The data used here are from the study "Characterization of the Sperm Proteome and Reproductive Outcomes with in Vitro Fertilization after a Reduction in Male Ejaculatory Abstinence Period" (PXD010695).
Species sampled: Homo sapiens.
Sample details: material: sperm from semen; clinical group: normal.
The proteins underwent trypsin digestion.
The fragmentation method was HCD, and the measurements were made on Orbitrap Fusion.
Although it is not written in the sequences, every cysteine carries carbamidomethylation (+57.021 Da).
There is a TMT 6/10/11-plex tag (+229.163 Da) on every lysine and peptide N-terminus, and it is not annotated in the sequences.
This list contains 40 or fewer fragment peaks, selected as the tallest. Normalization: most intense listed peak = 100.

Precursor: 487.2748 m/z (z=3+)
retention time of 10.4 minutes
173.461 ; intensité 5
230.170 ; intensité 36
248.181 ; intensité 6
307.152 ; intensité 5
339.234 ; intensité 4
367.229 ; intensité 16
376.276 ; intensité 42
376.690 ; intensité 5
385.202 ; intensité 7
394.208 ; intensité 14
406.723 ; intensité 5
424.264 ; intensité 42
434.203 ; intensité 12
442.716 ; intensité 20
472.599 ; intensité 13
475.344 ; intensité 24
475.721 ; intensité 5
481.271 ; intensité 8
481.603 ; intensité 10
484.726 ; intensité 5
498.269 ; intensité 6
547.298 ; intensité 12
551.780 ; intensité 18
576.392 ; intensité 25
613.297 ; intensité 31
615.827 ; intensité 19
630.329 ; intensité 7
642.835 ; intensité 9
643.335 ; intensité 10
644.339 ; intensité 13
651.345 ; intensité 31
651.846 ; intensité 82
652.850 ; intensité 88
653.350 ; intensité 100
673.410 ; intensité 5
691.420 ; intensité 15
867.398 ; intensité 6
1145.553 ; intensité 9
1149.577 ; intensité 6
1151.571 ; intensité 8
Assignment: HMDRDTVK - 99%
Mods: only the fixed ones; Precursor error: +0.5 ppm; Cleavages seen: 7 of 7; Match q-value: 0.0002; Neutral mass: 1458.803 Da; Order taken from the database: none
Matched peaks:
173.461 ; intensité 5 "?"
230.170 ; intensité 36 "tag ion"
248.181 ; intensité 6 "?"
307.152 ; intensité 5 "b3^2+"
339.234 ; intensité 4 "a1"
367.229 ; intensité 16 "b1"
376.276 ; intensité 42 "y1"
376.690 ; intensité 5 "b4-17^2+"
385.202 ; intensité 7 "b4^2+"
394.208 ; intensité 14 "?"
406.723 ; intensité 5 "?"
424.264 ; intensité 42 "y5^2+"
434.203 ; intensité 12 "b5-17^2+"
442.716 ; intensité 20 "b5^2+"
472.599 ; intensité 13 "?"
475.344 ; intensité 24 "y2"
475.721 ; intensité 5 "?"
481.271 ; intensité 8 "precursor-18^3+"
481.603 ; intensité 10 "precursor-17^3+"
484.726 ; intensité 5 "b6-17^2+"
498.269 ; intensité 6 "b2"
547.298 ; intensité 12 "y7^2+"
551.780 ; intensité 18 "?"
576.392 ; intensité 25 "y3"
613.297 ; intensité 31 "b3"
615.827 ; intensité 19 "?"
630.329 ; intensité 7 "?"
642.835 ; intensité 9 "?"
643.335 ; intensité 10 "?"
644.339 ; intensité 13 "?"
651.345 ; intensité 31 "?"
651.846 ; intensité 82 "?"
652.850 ; intensité 88 "?"
653.350 ; intensité 100 "?"
673.410 ; intensité 5 "y4-18"
691.420 ; intensité 15 "y4"
867.398 ; intensité 6 "b5-17"
1145.553 ; intensité 9 "?"
1149.577 ; intensité 6 "?"
1151.571 ; intensité 8 "?"